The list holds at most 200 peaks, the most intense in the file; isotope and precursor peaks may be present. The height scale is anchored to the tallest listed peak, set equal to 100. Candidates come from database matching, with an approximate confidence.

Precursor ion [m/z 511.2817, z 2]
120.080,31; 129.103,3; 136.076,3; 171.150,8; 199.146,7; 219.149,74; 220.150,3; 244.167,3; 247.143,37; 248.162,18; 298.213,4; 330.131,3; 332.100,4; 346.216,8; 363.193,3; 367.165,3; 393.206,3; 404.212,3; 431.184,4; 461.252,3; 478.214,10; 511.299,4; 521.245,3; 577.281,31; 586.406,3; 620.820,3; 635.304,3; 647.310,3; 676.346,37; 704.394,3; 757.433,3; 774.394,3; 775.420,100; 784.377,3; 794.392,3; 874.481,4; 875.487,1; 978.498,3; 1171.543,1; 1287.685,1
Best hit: FVVVVDDTK, 0.99
PTMs: none
Chemical formula: C47H76N10O15
Calculated monoisotopic mass: 1020.5492 Da
Share of listed intensity explained: 83%
Bond coverage: 7 of 8
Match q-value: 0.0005
Protein match: ribose-5-phosphate isomerase (LOC101498920, A0A1S2XUF2)
Protein's organism: Cicer arietinum
Observed mass: 1020.549 Da
Fragment annotation: 248.162 -> y2 | 363.193 -> y3 | 478.214 -> y4 | 577.281 -> y5 | 676.346 -> y6 | 775.420 -> y7 | 874.481 -> y8 | 247.143 -> b2 | 346.216 -> b3 | 774.394 -> b7 | 129.103 -> y1-18 | 219.149 -> a2 | 298.213 -> internal VVV | 330.131 -> internal VDD | 120.080 -> imm F | 220.150 -> a2+i | 875.487 -> y8+i

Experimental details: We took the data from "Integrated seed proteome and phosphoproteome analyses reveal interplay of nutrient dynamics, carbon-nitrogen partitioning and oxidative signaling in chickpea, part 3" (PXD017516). The sample derives from Cicer arietinum. Protease for the digest: trypsin. Data were collected on TripleTOF 6600.